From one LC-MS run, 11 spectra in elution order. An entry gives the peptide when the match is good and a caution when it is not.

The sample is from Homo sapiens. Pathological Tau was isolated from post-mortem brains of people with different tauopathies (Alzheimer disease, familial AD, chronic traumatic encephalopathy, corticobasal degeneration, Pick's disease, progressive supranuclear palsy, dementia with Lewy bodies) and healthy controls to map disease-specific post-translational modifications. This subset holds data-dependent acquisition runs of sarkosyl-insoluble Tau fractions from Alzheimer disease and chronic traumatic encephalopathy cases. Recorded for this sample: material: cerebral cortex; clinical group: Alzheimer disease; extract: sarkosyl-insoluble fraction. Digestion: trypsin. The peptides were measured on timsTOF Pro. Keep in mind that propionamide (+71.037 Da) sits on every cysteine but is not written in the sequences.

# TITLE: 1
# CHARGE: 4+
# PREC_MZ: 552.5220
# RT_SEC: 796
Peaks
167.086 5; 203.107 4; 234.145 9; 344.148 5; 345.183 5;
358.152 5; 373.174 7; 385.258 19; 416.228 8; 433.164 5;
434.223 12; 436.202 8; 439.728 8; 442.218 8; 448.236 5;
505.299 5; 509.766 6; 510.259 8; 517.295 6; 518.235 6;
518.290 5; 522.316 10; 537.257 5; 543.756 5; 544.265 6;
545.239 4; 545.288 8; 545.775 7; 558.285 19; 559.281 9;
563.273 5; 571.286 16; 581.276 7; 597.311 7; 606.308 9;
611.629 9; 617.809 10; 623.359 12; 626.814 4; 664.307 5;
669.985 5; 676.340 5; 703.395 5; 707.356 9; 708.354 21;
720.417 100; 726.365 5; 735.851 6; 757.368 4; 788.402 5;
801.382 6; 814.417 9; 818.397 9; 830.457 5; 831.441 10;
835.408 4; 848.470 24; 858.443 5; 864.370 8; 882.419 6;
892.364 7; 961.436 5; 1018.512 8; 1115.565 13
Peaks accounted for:
234.145	y2
434.223	y4
571.286	y5
708.354	y6
1018.512	y10
509.766	y10^2+
1115.565	y11
558.285	y11^2+
626.814	y12^2+
788.402	y15^2+
611.629	y17^3+
707.356	y19^3+
345.183	y3-H2O
617.809	y12-H2O^2+
448.236	int. PAAAH
545.239	int. LCEQ
545.288	int. PPAAAH
Peptide candidates:
1) SLCEQVSHHPPAAAHHAESK (fairly confident, 90%)

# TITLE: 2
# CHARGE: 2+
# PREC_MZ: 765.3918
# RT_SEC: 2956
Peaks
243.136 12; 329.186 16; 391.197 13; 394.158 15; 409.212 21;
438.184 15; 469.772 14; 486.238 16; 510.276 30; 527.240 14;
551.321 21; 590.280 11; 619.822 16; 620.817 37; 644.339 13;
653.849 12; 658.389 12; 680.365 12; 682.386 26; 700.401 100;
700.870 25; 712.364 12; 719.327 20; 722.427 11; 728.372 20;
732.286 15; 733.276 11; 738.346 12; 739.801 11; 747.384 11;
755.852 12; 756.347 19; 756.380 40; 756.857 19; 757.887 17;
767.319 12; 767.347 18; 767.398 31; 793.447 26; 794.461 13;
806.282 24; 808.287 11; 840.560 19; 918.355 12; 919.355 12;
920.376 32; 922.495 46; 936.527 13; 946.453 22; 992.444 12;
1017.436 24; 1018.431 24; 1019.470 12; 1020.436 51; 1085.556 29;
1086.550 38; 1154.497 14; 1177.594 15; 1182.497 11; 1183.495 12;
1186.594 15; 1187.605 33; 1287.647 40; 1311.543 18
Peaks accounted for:
551.321	y4
680.365	y5
793.447	y6
922.495	y7
1085.556	y8
1186.594	y9
1287.647	y10
644.339	y10^2+
700.870	y11^2+
243.136	b2
590.280	b5-H2O
719.327	b6-H2O
756.380	prec-H2O^2+
1086.550	y8 isotope
Peptide candidates:
1) ELTTYEIEEFKK (confident, 99%)

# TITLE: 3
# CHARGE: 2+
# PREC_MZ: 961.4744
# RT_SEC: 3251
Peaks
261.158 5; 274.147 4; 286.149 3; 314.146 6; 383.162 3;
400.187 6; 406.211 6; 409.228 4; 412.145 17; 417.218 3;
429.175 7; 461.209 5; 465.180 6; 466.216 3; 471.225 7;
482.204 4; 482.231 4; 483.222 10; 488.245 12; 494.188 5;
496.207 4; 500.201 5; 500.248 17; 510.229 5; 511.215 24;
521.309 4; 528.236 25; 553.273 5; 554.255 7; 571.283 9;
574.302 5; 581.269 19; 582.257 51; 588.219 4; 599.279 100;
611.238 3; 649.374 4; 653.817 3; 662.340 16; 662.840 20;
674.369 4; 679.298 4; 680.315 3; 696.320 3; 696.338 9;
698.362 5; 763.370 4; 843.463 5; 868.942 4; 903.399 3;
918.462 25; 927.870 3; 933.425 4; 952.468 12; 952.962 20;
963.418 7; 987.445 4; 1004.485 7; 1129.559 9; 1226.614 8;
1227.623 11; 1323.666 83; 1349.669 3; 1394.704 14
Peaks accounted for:
261.158	y2
521.309	y4
649.374	y5
918.462	y8
1129.559	y10
1226.614	y11
1323.666	y12
662.340	y12^2+
1394.704	y13
868.942	y16^2+
314.146	b3
429.175	b4
528.236	b5
599.279	b6
696.338	b7
1004.485	b10
653.817	y12-NH3^2+
412.145	b4-NH3
510.229	b5-H2O
511.215	b5-NH3
581.269	b6-H2O
582.257	b6-NH3
679.298	b7-NH3
987.445	b10-NH3
286.149	a3
500.248	a5
571.283	a6
952.468	prec-H2O^2+
952.962	prec-NH3^2+
400.187	int. GQDV
406.211	int. PPPN
662.840	y12^2+ isotope
1227.623	y11 isotope
Peptide candidates:
1) QGQDVAPPPNPGDQIFNK (confident, 99%)

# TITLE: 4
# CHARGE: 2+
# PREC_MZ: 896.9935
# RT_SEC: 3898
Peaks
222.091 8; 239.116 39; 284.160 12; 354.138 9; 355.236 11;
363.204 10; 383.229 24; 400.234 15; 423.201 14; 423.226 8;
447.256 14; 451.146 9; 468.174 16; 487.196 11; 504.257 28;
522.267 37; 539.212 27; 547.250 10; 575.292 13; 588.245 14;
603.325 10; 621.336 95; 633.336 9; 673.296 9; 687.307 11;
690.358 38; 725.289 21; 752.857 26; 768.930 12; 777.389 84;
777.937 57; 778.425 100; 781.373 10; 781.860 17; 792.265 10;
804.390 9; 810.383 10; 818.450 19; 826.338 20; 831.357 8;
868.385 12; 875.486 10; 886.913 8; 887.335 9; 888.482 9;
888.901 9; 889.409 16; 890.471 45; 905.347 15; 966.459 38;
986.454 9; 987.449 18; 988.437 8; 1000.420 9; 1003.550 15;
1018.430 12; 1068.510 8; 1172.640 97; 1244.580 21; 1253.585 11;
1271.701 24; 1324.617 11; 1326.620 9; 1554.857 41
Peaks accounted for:
400.234	y3
818.450	y7
1172.640	y11
1271.701	y12
1554.857	y15
777.937	y15^2+
239.116	b2
423.201	b4
522.267	b5
621.336	b6
768.930	y15-H2O^2+
504.257	b5-H2O
603.325	b6-H2O
888.482	prec-NH3^2+
284.160	int. PSV
383.229	int. PSVV
Peptide candidates:
1) THPSVVPGSIAFSLPQR (fairly confident, 90%)
Likely co-fragmented peptide: AKYPDYEVTWANDGY (2+), giving b3 363.204, y4 468.174, y5 539.212, y6 725.289, y7 826.338, b8 966.459, b10 1253.585, b11 1324.617

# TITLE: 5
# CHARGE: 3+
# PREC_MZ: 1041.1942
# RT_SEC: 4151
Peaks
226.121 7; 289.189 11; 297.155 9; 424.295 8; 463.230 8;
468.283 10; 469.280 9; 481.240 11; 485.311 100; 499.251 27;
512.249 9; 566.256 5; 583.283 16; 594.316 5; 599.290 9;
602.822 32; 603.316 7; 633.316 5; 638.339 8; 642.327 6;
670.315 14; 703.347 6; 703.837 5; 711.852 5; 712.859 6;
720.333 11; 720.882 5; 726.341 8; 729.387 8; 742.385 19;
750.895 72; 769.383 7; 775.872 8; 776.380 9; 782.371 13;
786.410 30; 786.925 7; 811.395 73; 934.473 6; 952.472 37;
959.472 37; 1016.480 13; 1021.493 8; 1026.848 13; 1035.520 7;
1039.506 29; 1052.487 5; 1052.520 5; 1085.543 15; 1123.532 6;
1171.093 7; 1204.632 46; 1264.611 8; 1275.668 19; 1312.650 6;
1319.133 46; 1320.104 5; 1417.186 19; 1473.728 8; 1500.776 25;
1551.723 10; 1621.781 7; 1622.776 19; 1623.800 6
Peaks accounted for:
463.230	y4
726.341	y14^2+
775.872	y15^2+
1264.611	b11
786.410	b14^2+
1417.186	b27^2+
729.387	b13-NH3^2+
1035.520	prec-NH3^3+
776.380	y15^2+ isotope
Peptide candidates:
1) DSRVSVTKPFM[+15.9949]LPPVAASSLRNDSSSSNR (tentative, 60%)

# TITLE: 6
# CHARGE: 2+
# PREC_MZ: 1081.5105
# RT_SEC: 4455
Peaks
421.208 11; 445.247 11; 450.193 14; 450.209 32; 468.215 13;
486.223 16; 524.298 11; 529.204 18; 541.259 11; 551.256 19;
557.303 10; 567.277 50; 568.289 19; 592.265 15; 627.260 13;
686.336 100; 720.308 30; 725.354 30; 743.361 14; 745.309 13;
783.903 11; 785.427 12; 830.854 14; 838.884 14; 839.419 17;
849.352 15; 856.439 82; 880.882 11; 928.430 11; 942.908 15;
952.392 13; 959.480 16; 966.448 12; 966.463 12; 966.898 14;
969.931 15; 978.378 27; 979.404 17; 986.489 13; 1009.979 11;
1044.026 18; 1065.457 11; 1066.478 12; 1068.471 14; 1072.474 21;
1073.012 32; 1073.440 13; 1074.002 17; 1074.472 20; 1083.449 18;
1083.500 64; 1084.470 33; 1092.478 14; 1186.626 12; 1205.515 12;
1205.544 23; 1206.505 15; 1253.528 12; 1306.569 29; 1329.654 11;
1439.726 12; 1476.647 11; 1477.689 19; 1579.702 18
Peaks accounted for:
720.308	y5
849.352	y6
978.378	y7
1205.515	y9
1306.569	y10
1476.647	y12
838.884	y14^2+
486.223	b5
686.336	b7
743.361	b8
856.439	b9
1074.472	y8-NH3
468.215	b5-H2O
567.277	b6-H2O
725.354	b8-H2O
839.419	b9-NH3
1073.012	prec-NH3^2+
Peptide candidates:
1) [-17.0265]-QLSSSVTGLTNIEEENCQR (fairly confident, 90%)

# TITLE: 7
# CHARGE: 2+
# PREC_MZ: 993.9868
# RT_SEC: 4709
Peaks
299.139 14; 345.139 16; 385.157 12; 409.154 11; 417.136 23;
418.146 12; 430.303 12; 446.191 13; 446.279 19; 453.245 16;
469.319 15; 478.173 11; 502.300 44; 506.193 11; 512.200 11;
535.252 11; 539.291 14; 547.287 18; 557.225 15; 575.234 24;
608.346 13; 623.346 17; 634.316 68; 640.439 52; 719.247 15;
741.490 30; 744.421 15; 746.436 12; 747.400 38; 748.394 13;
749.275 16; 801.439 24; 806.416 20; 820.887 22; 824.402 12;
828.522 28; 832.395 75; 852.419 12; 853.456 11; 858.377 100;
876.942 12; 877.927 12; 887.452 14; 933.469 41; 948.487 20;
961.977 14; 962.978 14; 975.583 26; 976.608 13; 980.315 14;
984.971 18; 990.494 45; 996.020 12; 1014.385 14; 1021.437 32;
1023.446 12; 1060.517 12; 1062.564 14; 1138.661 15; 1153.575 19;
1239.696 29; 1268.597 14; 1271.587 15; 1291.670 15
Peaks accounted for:
502.300	y5
744.421	y7
801.439	y8
948.487	y9
1291.670	y12
876.942	y16^2+
984.971	prec-H2O^2+
Peptide candidates:
1) FSLSCSETLM[+15.9949]GELGNIAK (fairly confident, 90%)

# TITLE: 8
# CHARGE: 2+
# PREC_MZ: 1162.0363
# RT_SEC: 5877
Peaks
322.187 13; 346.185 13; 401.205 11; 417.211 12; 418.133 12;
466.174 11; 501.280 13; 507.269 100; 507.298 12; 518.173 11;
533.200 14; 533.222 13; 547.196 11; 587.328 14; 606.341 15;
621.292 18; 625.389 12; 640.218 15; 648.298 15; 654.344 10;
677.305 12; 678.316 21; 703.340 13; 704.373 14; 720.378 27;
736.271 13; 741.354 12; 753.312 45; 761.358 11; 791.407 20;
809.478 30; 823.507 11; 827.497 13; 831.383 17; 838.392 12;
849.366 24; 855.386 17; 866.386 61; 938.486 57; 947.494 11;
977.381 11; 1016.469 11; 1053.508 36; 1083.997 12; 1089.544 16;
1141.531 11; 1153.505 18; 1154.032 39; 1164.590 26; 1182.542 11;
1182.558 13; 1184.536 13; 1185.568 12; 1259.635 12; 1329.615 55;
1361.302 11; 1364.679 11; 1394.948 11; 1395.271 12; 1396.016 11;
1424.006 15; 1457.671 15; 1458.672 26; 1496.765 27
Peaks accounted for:
322.187	y2
507.269	y4
606.341	y5
720.378	y6
791.407	y7
938.486	y8
1053.508	y9
1182.558	y10
1329.615	y11
1457.671	y12
466.174	b4
640.218	b5
753.312	b6
866.386	b7
1141.531	b9
703.340	y6-NH3
736.271	b6-NH3
849.366	b7-NH3
838.392	a7
1153.505	prec-NH3^2+
533.222	int. MNCL
1458.672	y12 isotope
Peptide candidates:
1) YGMNCLIQFEDFANVNAFR (confident, 99%)

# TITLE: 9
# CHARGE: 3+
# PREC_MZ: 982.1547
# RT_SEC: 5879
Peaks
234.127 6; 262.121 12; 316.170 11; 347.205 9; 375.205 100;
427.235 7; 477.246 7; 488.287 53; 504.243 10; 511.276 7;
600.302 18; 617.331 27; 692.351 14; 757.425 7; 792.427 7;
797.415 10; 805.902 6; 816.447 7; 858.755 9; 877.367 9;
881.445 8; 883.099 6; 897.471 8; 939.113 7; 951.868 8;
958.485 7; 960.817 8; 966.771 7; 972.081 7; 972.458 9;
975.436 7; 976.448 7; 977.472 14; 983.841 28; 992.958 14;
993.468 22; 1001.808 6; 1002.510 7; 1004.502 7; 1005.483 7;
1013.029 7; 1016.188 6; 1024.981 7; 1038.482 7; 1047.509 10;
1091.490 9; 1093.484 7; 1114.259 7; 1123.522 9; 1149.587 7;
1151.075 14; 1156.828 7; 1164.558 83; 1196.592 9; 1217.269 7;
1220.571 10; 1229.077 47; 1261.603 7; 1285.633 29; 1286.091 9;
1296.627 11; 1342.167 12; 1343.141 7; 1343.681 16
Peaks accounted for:
347.205	y3
992.958	y16^2+
1164.558	y19^2+
1229.077	y20^2+
1285.633	y21^2+
1342.167	y22^2+
262.121	b2
375.205	b3
488.287	b4
617.331	b5
1024.981	b17^2+
1220.571	y20-NH3^2+
600.302	b5-NH3
234.127	a2
993.468	y16^2+ isotope
Peptide candidates:
1) NFLIEPFVPHSQAEEFYVCIYATR (fairly confident, 90%)

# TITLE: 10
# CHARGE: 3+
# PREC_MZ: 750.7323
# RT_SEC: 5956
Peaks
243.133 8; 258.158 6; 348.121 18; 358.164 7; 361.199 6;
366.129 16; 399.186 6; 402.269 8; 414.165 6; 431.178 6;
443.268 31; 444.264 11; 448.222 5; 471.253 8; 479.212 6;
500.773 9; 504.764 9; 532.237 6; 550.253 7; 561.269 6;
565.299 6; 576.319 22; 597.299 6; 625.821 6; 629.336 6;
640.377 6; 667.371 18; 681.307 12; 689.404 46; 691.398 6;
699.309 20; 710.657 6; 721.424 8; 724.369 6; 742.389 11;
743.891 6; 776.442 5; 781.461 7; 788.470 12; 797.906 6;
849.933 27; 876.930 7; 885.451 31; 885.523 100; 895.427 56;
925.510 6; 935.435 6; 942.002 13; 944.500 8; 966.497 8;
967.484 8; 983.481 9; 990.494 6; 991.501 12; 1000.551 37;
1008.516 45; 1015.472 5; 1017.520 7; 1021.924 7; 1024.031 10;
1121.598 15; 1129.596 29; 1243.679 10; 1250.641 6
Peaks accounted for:
402.269	y4
576.319	y5
689.404	y6
788.470	y7
885.523	y8
443.268	y8^2+
1000.551	y9
500.773	y9^2+
1129.596	y10
565.299	y10^2+
776.442	y14^2+
925.510	y17^2+
699.309	b6
895.427	b8
1008.516	b9
1121.598	b10
1250.641	b11
1024.031	y19-NH3^2+
681.307	b6-H2O
990.494	b9-H2O
991.501	b9-NH3
258.158	a2
243.133	int. LE
414.165	int. DPNS
667.371	int. PVLLED
Peptide candidates:
1) WVDPNSPVLLEDPVLCALAK (confident, 99%)

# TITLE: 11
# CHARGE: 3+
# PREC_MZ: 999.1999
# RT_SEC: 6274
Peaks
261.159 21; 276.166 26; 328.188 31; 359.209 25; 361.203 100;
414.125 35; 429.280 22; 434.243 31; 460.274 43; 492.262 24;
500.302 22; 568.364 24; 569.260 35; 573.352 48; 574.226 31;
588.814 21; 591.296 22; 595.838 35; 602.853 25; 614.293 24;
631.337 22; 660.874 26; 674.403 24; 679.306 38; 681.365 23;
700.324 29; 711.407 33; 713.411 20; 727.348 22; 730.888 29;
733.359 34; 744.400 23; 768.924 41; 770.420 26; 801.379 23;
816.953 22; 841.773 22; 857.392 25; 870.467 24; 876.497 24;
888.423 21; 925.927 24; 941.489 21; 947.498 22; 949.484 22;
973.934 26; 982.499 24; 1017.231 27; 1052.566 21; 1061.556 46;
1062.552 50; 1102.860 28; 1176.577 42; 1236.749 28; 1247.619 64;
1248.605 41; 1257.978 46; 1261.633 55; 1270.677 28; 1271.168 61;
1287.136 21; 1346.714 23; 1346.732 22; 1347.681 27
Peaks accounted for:
361.203	y2
460.274	y3
573.352	y4
674.403	y5
947.498	y7
1061.556	y8
1176.577	y9
1247.619	y10
1346.714	y11
261.159	b2
1261.633	y23-NH3^2+
328.188	int. VID
1062.552	y8 isotope
Peptide candidates:
1) FLPVPSAPVIDLAESLVADNCVTLVWR (fairly confident, 90%)